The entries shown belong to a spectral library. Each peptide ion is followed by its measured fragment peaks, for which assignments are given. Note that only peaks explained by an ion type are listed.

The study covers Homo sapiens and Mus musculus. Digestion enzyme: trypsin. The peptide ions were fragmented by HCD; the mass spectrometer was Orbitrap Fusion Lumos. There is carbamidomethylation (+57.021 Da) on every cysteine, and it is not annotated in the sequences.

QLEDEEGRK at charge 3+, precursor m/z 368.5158
147.11 9 "y1"
180.62 14 "y3^2+"
214.16 13 "a2"
217.08 21 "internal ED-CO"
224.14 33 "b2-H2O"
225.12 16 "b2-NH3"
227.07 26 "internal ED-H2O"
236.14 37 "y4-H2O^2+"
245.08 24 "internal ED"
245.14 9 "y4^2+"
300.66 78 "y5-H2O^2+"
309.66 16 "y5^2+"
342.22 9 "y3-H2O"
343.17 13 "internal EGR"
343.21 14 "y3-NH3"
353.18 28 "b3-H2O"
360.24 100 "y3"
362.51 17 "p-H2O^3+"
422.69 95 "y7-H2O^2+"
431.70 20 "y7^2+"
468.21 80 "b4-H2O"
471.27 25 "y4-H2O"
472.22 12 "internal EEGR"
479.22 7 "b8^2+"
489.28 83 "y4"
597.25 19 "b5-H2O"
600.31 18 "y5-H2O"
618.32 38 "y5"
733.35 38 "y6"
862.39 12 "y7"
Reliability: 0.99

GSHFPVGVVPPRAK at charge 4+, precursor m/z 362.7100
147.11 3 "y1"
157.10 11 "internal VG"
169.13 5 "internal PV-CO"
197.13 3 "internal PV"
254.16 2 "internal PR"
256.17 5 "internal VGV"
257.14 2 "internal HF-CO"
263.62 6 "b5^2+"
264.11 5 "b3-H2O"
282.12 20 "b3"
284.68 34 "y5^2+"
285.13 4 "internal HF"
334.22 4 "y6^2+"
351.21 2 "internal PPR"
372.17 3 "internal SHF"
374.25 4 "y3"
401.19 10 "a4"
411.18 2 "b4-H2O"
429.19 21 "b4"
453.29 2 "y4-H2O"
454.28 3 "y4-NH3"
471.30 40 "y4"
498.25 4 "a5"
508.23 4 "b5-H2O"
526.24 11 "b5"
551.33 6 "y5-NH3"
568.36 100 "y5"
667.42 13 "y6"
682.33 2 "b7"
Reliability: 0.99

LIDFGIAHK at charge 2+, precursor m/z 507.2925
147.11 2 "y1"
199.18 61 "a2"
209.10 2 "internal AH"
227.18 13 "b2"
229.12 2 "internal ID"
266.16 4 "y2-H2O"
284.17 10 "y2"
320.12 2 "internal DFG"
336.70 2 "y6^2+"
342.20 9 "b3"
355.21 9 "y3"
379.21 1 "internal GIAH"
394.21 4 "y7^2+"
433.21 2 "internal IDFG"
450.75 6 "y8^2+"
468.29 2 "y4"
498.28 1 "p-H2O^2+"
525.31 14 "y5"
672.38 22 "y6"
769.40 7 "y7-H2O"
770.39 2 "y7-NH3"
787.41 100 "y7"
882.48 1 "y8-H2O"
900.49 15 "y8"
Reliability: 0.95

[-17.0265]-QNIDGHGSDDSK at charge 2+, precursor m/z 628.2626
147.11 22 "y1"
234.14 91 "y2"
311.17 18 "a3"
339.17 10 "b3"
349.17 14 "y3"
401.67 18 "y8^2+"
436.19 11 "b4-H2O"
551.23 12 "y5"
608.25 51 "y6"
619.26 39 "p-H2O^2+"
620.28 17 "a6"
648.27 25 "b6"
745.31 17 "y7"
802.34 15 "y8"
907.35 16 "b9"
917.36 18 "y9"
1022.38 100 "b10"
1109.40 10 "b11"
Reliability: 0.99

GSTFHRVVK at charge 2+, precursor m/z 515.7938
147.11 45 "y1"
228.10 29 "b3-H2O"
393.21 23 "b7^2+"
393.24 23 "y6^2+"
442.74 47 "b8^2+"
443.77 29 "y7^2+"
501.35 52 "y4"
506.79 49 "p-H2O^2+"
638.41 100 "y5"
686.34 24 "b6"
757.41 20 "a7"
785.41 21 "b7"
785.48 60 "y6"
884.47 48 "b8"
886.52 19 "y7"
Reliability: 0.99